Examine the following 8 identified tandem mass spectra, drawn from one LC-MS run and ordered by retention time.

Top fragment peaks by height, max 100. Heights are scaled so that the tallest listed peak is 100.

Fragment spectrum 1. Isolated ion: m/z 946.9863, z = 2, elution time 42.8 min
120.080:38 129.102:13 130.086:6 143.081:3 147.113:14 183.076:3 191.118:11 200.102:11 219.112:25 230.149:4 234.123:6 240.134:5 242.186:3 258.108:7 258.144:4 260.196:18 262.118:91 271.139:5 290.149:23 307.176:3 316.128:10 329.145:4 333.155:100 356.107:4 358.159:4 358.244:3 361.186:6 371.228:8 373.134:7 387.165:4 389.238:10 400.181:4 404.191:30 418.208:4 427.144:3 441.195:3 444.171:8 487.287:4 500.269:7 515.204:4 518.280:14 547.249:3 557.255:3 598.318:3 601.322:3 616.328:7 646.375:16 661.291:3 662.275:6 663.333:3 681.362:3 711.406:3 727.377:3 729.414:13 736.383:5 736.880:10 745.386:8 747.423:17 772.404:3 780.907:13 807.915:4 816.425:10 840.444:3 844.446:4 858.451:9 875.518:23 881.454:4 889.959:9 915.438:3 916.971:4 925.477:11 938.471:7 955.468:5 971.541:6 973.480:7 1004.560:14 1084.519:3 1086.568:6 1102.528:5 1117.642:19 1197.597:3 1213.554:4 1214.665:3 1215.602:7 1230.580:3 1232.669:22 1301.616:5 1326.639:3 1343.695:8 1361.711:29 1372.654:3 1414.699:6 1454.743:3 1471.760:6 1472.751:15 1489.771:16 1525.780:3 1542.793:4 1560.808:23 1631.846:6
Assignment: [+43.0058]-AFAAQEDLEKTKEELK - 99%
Mods: carbamylation on the N-terminus
Calculated monoisotopic mass: 1891.9527 Da
Protein's organism: Homo sapiens
Precursor neutral mass: 1891.958 Da
Peak annotations: [(333.155, "b3"), (262.118, "b2"), (120.080, "imm(F)"), (404.191, "b4"), (1361.711, "y11"), (219.112, "FA internal"), (875.518, "y7"), (290.149, "FAA internal"), (1560.808, "y13"), (1232.669, "y10"), (1117.642, "y9"), (260.196, "y2"), (747.423, "y6"), (646.375, "y5"), (1489.771, "y12"), (1472.751, "y12-NH3"), (1004.560, "y8"), (518.280, "y4"), (147.113, "y1"), (780.907, "y13^2"), (729.414, "y6-H2O"), (129.102, "y1-H2O"), (191.118, "FA-CO internal"), (200.102, "AQ internal"), (389.238, "y3"), (736.880, "y12-NH3^2"), (816.425, "y14^2"), (889.959, "y15^2"), (371.228, "y3-H2O"), (745.386, "y12^2"), (444.171, "AQED internal"), (1343.695, "y11-H2O"), (938.471, "p-NH3^2"), (258.108, "QE internal"), (373.134, "QED internal"), (500.269, "y4-H2O"), (1631.846, "y14"), (234.123, "a2"), (130.086, "y1-NH3"), (1471.760, "y12-H2O"), (736.383, "y12-H2O^2"), (271.139, "AAQ internal"), (240.134, "EK-H2O internal"), (1542.793, "y13-H2O"), (418.208, "FAAQ internal"), (807.915, "y14-NH3^2"), (230.149, "KT internal"), (329.145, "AQE internal"), (881.454, "y15-NH3^2"), (358.159, "EDL internal"), (258.144, "EK internal"), (487.287, "EKTK internal"), (400.181, "AAQE internal"), (143.081, "AA internal"), (1214.665, "y10-H2O"), (358.244, "KTK internal"), (681.362, "y11^2"), (661.291, "b6"), (242.186, "y2-H2O")]

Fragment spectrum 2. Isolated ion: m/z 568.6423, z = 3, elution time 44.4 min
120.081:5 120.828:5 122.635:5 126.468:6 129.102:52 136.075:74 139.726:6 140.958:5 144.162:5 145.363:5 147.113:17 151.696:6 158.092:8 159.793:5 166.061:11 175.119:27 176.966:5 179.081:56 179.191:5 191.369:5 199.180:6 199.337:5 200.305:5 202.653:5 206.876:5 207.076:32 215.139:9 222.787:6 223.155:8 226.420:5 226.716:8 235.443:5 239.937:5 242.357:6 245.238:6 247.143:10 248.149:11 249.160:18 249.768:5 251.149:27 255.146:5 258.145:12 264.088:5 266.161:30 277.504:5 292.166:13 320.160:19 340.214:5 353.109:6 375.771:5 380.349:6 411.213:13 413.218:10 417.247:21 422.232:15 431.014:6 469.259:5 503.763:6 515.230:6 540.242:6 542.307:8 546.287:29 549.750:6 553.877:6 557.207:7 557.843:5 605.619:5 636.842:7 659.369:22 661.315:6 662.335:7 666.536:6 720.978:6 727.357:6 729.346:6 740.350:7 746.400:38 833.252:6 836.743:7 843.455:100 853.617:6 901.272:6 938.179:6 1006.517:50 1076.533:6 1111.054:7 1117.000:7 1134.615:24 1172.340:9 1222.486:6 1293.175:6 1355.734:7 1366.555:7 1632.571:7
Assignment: [+43.0058]-YIIHKYPSLELER - 99%
Mods: carbamylation on the N-terminus
Calculated monoisotopic mass: 1702.9043 Da
Protein's organism: Homo sapiens
Precursor neutral mass: 1702.905 Da
Peak annotations: [(843.455, "y7"), (136.075, "imm(Y)"), (179.081, "a1"), (1006.517, "y8"), (746.400, "y6"), (207.076, "b1"), (266.161, "HK internal"), (546.287, "y4"), (175.119, "y1"), (251.149, "IH internal"), (1134.615, "y9"), (659.369, "y5"), (417.247, "y3"), (320.160, "b2"), (422.232, "y7^2"), (292.166, "a2"), (542.307, "IHKY internal"), (223.155, "IH-CO internal"), (158.092, "y1-NH3"), (503.763, "y8^2")]

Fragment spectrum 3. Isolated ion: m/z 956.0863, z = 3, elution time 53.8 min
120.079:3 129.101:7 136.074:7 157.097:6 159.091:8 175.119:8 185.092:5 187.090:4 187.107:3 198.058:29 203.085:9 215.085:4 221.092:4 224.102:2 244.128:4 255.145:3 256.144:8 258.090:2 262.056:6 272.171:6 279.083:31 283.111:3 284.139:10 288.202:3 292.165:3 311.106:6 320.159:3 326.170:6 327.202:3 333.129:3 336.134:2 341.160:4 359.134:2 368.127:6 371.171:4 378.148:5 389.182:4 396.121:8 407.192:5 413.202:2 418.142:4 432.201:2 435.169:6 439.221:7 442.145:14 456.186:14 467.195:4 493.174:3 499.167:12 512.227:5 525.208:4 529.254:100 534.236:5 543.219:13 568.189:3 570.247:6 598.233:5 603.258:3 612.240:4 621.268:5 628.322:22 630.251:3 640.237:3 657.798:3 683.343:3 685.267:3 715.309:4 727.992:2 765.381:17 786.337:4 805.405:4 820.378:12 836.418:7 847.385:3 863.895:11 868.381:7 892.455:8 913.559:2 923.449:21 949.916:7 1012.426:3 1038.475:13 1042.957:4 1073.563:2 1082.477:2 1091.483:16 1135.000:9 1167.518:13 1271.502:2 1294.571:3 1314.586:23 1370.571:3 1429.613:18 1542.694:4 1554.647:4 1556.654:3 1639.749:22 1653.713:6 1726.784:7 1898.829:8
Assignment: MM[+15.9949]YGVSPWGDSPIDFEDSAHVPC[+57.0215]PR - 85%; else M[+15.9949]MYGVSPWGDSPIDFEDSAHVPC[+57.0215]PR - 15%
The fragments leave the site open.
Mods: oxidation on M2 and carbamidomethylation on C23
Calculated monoisotopic mass: 2865.2197 Da
Protein's organism: Homo sapiens
Precursor neutral mass: 2865.237 Da
Peak annotations (best match): [(529.254, "y4"), (279.083, "b2"), (1314.586, "y11"), (1639.749, "y14"), (628.322, "y5"), (923.449, "y8"), (1429.613, "y12"), (765.381, "y6"), (1091.483, "y19^2"), (456.186, "PWGD internal"), (442.145, "b3"), (543.219, "PWGDS internal"), (1038.475, "y9"), (1167.518, "y10"), (499.167, "b4"), (820.378, "y14^2"), (863.895, "y15^2"), (284.139, "PW internal"), (1135.000, "y20^2"), (175.119, "y1"), (256.144, "PW-CO internal"), (159.091, "imm(W)"), (1898.829, "y17"), (949.916, "y17^2"), (836.418, "y7"), (129.101, "GV-CO internal"), (136.074, "imm(Y)"), (1726.784, "y15"), (435.169, "b4-CH4SO"), (272.171, "y2"), (368.127, "M[+15.9949]YG internal"), (326.170, "PID internal"), (311.106, "M[+15.9949]Y internal"), (157.097, "GV internal"), (378.148, "b3-CH4SO"), (598.233, "b5"), (534.236, "b5-CH4SO"), (185.092, "SP internal"), (621.268, "b6-CH4SO"), (407.192, "YGVS internal"), (512.227, "y4-NH3"), (1042.957, "y18^2"), (341.160, "PWG internal"), (467.195, "M[+15.9949]YGV internal"), (715.309, "y12^2"), (215.085, "b2-CH4SO"), (371.171, "SPW internal"), (221.092, "YG internal"), (1542.694, "y13"), (244.128, "GVS internal"), (255.145, "y2-NH3"), (320.159, "YGV internal"), (685.267, "b6"), (657.798, "y11^2"), (120.079, "imm(F)"), (283.111, "M[+15.9949]Y-CO internal"), (187.107, "VS internal"), (1294.571, "y23^2"), (258.090, "PC[+57.0215] internal"), (1082.477, "y19-H2O^2"), (413.202, "DSPI internal"), (359.134, "WGD internal"), (432.201, "y3")]

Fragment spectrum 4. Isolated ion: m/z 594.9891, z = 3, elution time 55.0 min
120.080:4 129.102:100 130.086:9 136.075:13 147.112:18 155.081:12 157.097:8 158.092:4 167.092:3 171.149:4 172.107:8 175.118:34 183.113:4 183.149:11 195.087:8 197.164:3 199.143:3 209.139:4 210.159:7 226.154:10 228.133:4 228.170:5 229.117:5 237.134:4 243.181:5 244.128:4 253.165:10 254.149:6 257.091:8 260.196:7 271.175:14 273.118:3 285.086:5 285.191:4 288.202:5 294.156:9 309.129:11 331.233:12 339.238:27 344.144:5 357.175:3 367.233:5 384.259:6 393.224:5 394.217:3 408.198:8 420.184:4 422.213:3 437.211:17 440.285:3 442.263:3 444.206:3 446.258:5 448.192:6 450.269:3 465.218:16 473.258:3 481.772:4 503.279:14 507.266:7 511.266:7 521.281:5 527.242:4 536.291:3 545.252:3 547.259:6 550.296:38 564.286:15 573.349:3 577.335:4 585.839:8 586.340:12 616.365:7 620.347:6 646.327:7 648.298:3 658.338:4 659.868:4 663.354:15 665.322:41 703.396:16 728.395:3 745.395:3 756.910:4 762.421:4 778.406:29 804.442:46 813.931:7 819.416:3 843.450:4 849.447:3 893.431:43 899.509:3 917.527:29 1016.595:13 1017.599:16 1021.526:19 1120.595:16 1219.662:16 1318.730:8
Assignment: [+43.0058]-LNGHVVVKDLDIFDR - 99%
Mods: carbamylation on the N-terminus
Calculated monoisotopic mass: 1781.9424 Da
Protein's organism: Homo sapiens
Precursor neutral mass: 1781.945 Da
Peak annotations: [(129.102, "a1"), (893.431, "y7"), (665.322, "y5"), (550.296, "y4"), (175.118, "y1"), (778.406, "y6"), (1021.526, "y8"), (437.211, "y3"), (1219.662, "y10"), (465.218, "b4"), (1120.595, "y9"), (564.286, "b5"), (663.354, "b6"), (503.279, "b9^2"), (309.129, "NGH internal"), (294.156, "GHV internal"), (157.097, "b1"), (195.087, "GH internal"), (408.198, "NGHV internal"), (1318.730, "y11"), (646.327, "b6-NH3"), (511.266, "y8^2"), (813.931, "y14^2"), (547.259, "b5-NH3"), (448.192, "b4-NH3"), (228.170, "VK internal"), (229.117, "DL internal"), (393.224, "GHVV internal"), (344.144, "DLD internal"), (420.184, "y3-NH3"), (244.128, "KD internal"), (209.139, "HV-CO internal"), (158.092, "y1-NH3"), (237.134, "HV internal"), (762.421, "b7"), (756.910, "y13^2"), (171.149, "VV-CO internal"), (120.080, "imm(F)"), (659.868, "y11^2"), (167.092, "GH-CO internal"), (536.291, "a5"), (199.143, "VV internal"), (728.395, "y12^2"), (442.263, "VVKD internal"), (648.298, "y5-NH3"), (745.395, "b7-NH3"), (273.118, "y2-NH3")]

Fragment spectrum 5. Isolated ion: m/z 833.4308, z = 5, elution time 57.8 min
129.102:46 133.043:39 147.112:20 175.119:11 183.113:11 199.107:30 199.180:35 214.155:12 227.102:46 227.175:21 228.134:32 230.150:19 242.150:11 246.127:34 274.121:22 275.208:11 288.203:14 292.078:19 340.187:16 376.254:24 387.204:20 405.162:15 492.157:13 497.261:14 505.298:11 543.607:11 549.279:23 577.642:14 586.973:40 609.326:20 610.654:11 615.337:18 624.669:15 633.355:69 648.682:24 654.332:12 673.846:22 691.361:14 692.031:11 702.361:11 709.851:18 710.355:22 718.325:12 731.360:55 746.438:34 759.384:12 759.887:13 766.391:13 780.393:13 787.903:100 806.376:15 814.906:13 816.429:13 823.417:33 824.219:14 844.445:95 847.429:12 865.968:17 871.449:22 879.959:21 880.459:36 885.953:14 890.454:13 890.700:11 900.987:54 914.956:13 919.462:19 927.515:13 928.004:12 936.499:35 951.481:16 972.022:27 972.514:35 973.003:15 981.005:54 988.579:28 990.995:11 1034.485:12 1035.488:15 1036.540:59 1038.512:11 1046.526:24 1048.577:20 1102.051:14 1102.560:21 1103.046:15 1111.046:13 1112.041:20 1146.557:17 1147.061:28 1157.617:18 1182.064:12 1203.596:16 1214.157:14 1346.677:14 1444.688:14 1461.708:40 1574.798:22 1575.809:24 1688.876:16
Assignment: PEINTNHLDKQQVQLLAEMC[+57.0215]ILIDENDNKIGAETKK - 99%
Mods: carbamidomethylation on C20
Calculated monoisotopic mass: 4162.1038 Da
Protein's organism: Homo sapiens
Precursor neutral mass: 4162.118 Da
Peak annotations: [(787.903, "y14^2"), (844.445, "y15^2"), (633.355, "y6"), (1036.540, "b18^2"), (731.360, "y13^2"), (981.005, "y17^2"), (900.987, "y16^2"), (129.102, "y1-H2O"), (227.102, "b2"), (1461.708, "y13"), (586.973, "b15^3"), (133.043, "imm(C(cam))"), (880.459, "b15^2 13C"), (199.180, "LL-CO internal"), (936.499, "b16^2"), (746.438, "y7"), (246.127, "C[+57.0215]I-CO internal"), (823.417, "b14^2"), (228.134, "IN internal"), (199.107, "a2"), (1147.061, "y20^2 13C"), (988.579, "y9"), (972.022, "b17^2"), (1046.526, "y18^2"), (376.254, "y3"), (1575.809, "y14 13C"), (549.279, "b14^3"), (1574.798, "y14"), (871.449, "b15-NH3^2"), (673.846, "y12^2"), (274.121, "C[+57.0215]I internal"), (710.355, "b12^2 13C"), (1102.560, "b19^2 13C"), (227.175, "LL internal"), (879.959, "b15^2"), (387.204, "C[+57.0215]IL internal"), (147.112, "y1"), (609.326, "y11^2"), (292.078, "MC[+57.0215] internal"), (919.462, "b8"), (230.150, "TK internal"), (709.851, "b12^2"), (1146.557, "y20^2"), (340.187, "b3"), (806.376, "b7"), (624.669, "b16^3"), (1035.488, "b9 13C"), (405.162, "MC[+57.0215]I internal"), (691.361, "b18^3"), (1346.677, "y12"), (1102.051, "b19^2"), (1444.688, "y13-NH3"), (492.157, "AEMC[+57.0215] internal"), (1111.046, "y19^2"), (814.906, "b14-NH3^2"), (759.887, "b13^2 13C"), (1182.064, "b20^2"), (654.332, "y17^3"), (214.155, "QL-CO internal"), (1034.485, "b9"), (759.384, "b13^2"), (275.208, "y2"), (242.150, "QL internal"), (505.298, "y4")]

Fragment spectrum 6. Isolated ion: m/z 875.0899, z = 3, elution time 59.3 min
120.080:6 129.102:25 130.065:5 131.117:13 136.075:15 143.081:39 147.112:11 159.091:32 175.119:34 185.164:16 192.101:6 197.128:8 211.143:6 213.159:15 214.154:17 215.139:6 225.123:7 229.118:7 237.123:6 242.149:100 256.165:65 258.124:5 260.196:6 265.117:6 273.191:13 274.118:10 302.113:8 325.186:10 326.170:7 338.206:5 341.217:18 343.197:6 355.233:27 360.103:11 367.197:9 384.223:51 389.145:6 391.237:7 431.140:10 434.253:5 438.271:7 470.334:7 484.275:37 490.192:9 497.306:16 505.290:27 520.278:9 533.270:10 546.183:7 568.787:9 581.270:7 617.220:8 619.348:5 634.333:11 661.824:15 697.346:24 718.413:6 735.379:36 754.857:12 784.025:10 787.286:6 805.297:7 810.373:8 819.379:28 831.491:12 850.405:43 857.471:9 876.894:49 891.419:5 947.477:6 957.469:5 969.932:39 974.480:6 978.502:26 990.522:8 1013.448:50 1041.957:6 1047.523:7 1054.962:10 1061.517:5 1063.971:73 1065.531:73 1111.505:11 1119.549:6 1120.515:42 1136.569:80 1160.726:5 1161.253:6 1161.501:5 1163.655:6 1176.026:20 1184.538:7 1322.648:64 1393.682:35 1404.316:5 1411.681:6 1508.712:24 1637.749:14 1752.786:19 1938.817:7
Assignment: [+43.0058]-VLQLTSWDEDAWASKDTEAMKR - 99%
Mods: carbamylation on the N-terminus
Calculated monoisotopic mass: 2622.2384 Da
Protein's organism: Homo sapiens
Precursor neutral mass: 2622.248 Da
Peak annotations: [(242.149, "LQ internal"), (1136.569, "y10"), (1065.531, "y9"), (1063.971, "y18^2"), (256.165, "b2"), (1322.648, "y11"), (384.223, "b3"), (1013.448, "y17^2"), (876.894, "y15^2"), (850.405, "y7"), (1120.515, "y19^2"), (143.081, "b1"), (969.932, "y16^2"), (735.379, "y6"), (1393.682, "y12"), (175.119, "y1"), (159.091, "imm(W)"), (819.379, "y14^2"), (355.233, "LQL internal"), (505.290, "y4"), (978.502, "y8"), (697.346, "y12^2"), (1508.712, "y13"), (1176.026, "y20-NH3^2"), (1752.786, "y15"), (214.154, "LQ-CO internal"), (497.306, "b4"), (661.824, "y11^2"), (1637.749, "y14"), (754.857, "y13^2"), (634.333, "y5"), (1111.505, "y19-H2O^2"), (360.103, "DED internal"), (274.118, "SW internal"), (1054.962, "y18-H2O^2"), (325.186, "QLT-H2O internal"), (431.140, "DEDA internal"), (533.270, "y9^2"), (490.192, "TSWD internal"), (568.787, "y10^2"), (367.197, "b3-NH3"), (810.373, "y14-H2O^2"), (302.113, "WD internal"), (197.128, "LT-H2O internal"), (546.183, "WDED internal"), (1184.538, "y20^2"), (1047.523, "y9-H2O"), (215.139, "LT internal"), (389.145, "SWD internal"), (343.197, "QLT internal"), (1119.549, "y10-NH3"), (258.124, "AW internal"), (434.253, "y3")]

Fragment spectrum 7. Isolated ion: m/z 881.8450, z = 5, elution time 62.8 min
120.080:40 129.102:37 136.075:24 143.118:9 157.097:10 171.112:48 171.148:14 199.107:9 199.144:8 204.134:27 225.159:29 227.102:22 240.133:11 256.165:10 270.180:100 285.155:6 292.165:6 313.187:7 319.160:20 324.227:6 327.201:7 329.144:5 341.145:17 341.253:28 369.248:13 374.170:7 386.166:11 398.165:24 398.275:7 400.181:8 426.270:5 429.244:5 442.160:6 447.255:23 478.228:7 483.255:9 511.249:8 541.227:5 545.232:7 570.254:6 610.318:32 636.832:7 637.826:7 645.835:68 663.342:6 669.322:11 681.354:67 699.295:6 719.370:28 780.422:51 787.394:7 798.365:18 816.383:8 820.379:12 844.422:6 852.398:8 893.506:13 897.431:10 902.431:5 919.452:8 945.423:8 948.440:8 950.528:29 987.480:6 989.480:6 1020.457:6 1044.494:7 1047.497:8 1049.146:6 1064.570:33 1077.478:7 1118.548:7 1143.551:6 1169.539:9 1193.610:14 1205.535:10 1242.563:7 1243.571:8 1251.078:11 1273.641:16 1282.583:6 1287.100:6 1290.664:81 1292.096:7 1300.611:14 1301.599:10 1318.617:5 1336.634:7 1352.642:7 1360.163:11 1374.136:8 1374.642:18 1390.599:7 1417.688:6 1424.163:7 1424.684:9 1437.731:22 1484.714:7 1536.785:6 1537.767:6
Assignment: IGVVGGSDFEKVQEQLGNDVVEKYDYVFPENGLVAYKDGK - 99%
Mods: none
Calculated monoisotopic mass: 4404.1802 Da
Protein's organism: Homo sapiens
Precursor neutral mass: 4404.189 Da
Peak annotations: [(270.180, "b3"), (1290.664, "y12"), (645.835, "y12^2"), (681.354, "y6"), (780.422, "y7"), (171.112, "b2"), (120.080, "imm(F)"), (129.102, "y1-H2O"), (1064.570, "y10"), (610.318, "y5"), (950.528, "y9"), (341.253, "a4"), (719.370, "y13^2"), (204.134, "y2"), (136.075, "imm(Y)"), (398.165, "PENG internal"), (447.255, "y4"), (227.102, "PE internal"), (1437.731, "y13"), (319.160, "y3"), (341.145, "PEN internal"), (1273.641, "y12-NH3"), (171.148, "VV-CO internal"), (1193.610, "y11"), (893.506, "y8"), (369.248, "b4"), (386.166, "QEQ internal"), (1360.163, "y24^2"), (256.165, "GVV internal"), (157.097, "GV internal"), (143.118, "a2"), (199.107, "PE-CO internal"), (199.144, "VV internal"), (511.249, "PENGL internal"), (400.181, "LGND internal"), (478.228, "AYKD internal"), (787.394, "b15^2"), (398.275, "a5"), (636.832, "y12-H2O^2"), (1484.714, "b27^2"), (374.170, "FPE internal"), (313.187, "GVVG internal"), (570.254, "KYDY internal"), (285.155, "LGN internal"), (989.480, "y17^2"), (663.342, "y6-H2O"), (442.160, "YDY internal"), (292.165, "KY internal"), (429.244, "y4-H2O"), (426.270, "b5"), (541.227, "YDYV internal"), (329.144, "NDV internal")]

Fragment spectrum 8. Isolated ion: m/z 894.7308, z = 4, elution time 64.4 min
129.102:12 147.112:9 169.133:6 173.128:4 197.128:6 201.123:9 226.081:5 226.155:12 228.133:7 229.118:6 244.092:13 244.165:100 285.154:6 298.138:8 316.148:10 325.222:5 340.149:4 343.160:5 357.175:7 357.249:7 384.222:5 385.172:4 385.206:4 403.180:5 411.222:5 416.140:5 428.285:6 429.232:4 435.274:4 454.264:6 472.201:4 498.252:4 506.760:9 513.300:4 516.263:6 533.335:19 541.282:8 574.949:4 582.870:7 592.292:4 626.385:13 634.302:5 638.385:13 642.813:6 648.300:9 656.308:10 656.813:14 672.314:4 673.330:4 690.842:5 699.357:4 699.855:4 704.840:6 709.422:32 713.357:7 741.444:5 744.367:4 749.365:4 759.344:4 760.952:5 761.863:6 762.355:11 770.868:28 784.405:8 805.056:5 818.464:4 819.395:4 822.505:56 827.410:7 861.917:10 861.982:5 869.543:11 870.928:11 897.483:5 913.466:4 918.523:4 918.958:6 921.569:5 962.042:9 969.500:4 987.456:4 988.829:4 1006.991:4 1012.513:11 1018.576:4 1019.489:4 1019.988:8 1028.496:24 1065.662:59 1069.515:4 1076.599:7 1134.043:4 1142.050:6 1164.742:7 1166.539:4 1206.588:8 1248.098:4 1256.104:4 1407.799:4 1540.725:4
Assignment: [+43.0058]-GGNLRDKLDGNELDLSLSDLNEVPVKELAALPK - 99%
Mods: carbamylation on the N-terminus
Calculated monoisotopic mass: 3574.8843 Da
Protein's organism: Homo sapiens
Precursor neutral mass: 3574.894 Da
Peak annotations: [(244.165, "y2"), (1065.662, "y10"), (770.868, "b14^2"), (1028.496, "b19^2"), (533.335, "y10^2"), (656.813, "b12^2"), (638.385, "y12-H2O^2"), (244.092, "NE internal"), (226.155, "y2-H2O"), (129.102, "y1-H2O"), (870.928, "b16^2"), (1012.513, "b9"), (869.543, "y8"), (762.355, "b14-NH3^2"), (861.917, "b16-H2O^2"), (656.308, "b6"), (316.148, "DLS internal"), (962.042, "y18^2"), (201.123, "LS internal"), (648.300, "b12-NH3^2"), (147.112, "y1"), (506.760, "b9^2"), (1019.988, "b19-NH3^2"), (298.138, "DLS-H2O internal"), (541.282, "b5"), (1206.588, "b22^2"), (784.405, "b7"), (713.357, "b13^2"), (357.249, "y3"), (827.410, "b15^2"), (357.175, "NEL internal"), (1164.742, "y11"), (582.870, "y11^2"), (228.133, "NL internal"), (229.118, "LD internal"), (918.958, "b17-NH3^2"), (704.840, "b13-NH3^2"), (197.128, "VP internal"), (761.863, "b14-H2O^2"), (454.264, "PVKE internal"), (428.285, "y4"), (285.154, "GNL internal"), (1142.050, "b21^2"), (169.133, "VP-CO internal"), (325.222, "PVK internal"), (343.160, "DLN internal"), (403.180, "SLSD internal"), (416.140, "DGNE internal"), (861.982, "y16^2"), (760.952, "y14^2"), (741.444, "y7"), (226.081, "NE-H2O internal"), (897.483, "b8"), (1540.725, "b14"), (385.206, "ELAA internal"), (498.252, "b9-NH3^2"), (818.464, "y15^2"), (1407.799, "y13"), (472.201, "NELD internal"), (173.128, "LS-CO internal"), (1166.539, "b11-NH3"), (1018.576, "y19^2"), (429.232, "LDLS internal"), (988.829, "b27^3"), (918.523, "y17^2"), (1256.104, "b23^2"), (1019.489, "b19-H2O^2"), (592.292, "b11^2"), (435.274, "y8^2")]

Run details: Organism(s): Homo sapiens. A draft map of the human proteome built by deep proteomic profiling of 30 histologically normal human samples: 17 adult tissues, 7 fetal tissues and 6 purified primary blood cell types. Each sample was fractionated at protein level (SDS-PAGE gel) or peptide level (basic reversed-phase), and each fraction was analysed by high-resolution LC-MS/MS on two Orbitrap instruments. Recorded for this sample: clinical group: histologically normal; time: fetal; material: testis; extract: basic reversed-phase peptide fractionation; method: basic reversed-phase fractionation, LTQ Orbitrap Elite; fraction: 29. Protein digestion was performed with trypsin. Peptides were fragmented with HCD.